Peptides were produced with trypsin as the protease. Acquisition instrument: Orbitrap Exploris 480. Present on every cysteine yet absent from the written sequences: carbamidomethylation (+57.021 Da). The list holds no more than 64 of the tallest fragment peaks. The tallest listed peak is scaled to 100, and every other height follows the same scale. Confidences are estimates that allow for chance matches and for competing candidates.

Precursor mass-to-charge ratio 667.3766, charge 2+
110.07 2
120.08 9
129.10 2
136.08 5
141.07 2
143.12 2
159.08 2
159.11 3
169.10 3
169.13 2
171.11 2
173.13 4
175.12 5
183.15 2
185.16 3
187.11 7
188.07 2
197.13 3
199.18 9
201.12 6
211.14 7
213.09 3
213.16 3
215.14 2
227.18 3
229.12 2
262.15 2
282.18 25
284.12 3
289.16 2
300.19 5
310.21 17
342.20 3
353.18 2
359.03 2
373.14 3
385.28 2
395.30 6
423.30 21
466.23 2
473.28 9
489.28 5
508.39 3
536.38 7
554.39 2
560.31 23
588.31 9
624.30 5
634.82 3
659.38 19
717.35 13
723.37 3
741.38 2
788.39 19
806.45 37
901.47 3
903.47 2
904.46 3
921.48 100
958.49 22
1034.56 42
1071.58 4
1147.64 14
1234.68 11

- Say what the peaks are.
  120.08 (imm(F)); 143.12 (int. VA-CO); 159.11 (a2+); 169.10 (b2-H2O+); 171.11 (int. VA); 173.13 (int. SL-CO); 175.12 (y1+); 187.11 (b2+); 199.18 (int. LI-CO); 201.12 (int. SL); 227.18 (int. LI); 229.12 (int. ID); 262.15 (y2+); 282.18 (b3-H2O+); 300.19 (b3+); 342.20 (int. LID); 489.28 (y4+); 560.31 (y5+); 659.38 (y6+); 806.45 (y7+); 903.47 (y8-H2O+); 904.46 (y8-NH3+); 921.48 (y8+); 1034.56 (y9+); 1147.64 (y10+); 1234.68 (y11+)

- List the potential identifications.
  VSLIDFVANLSR
Est. probability: 99%
Could also be: none

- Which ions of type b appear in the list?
  b2 and b3.

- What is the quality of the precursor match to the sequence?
  m/z (calc) = 667.3774; error = -1.1 ppm.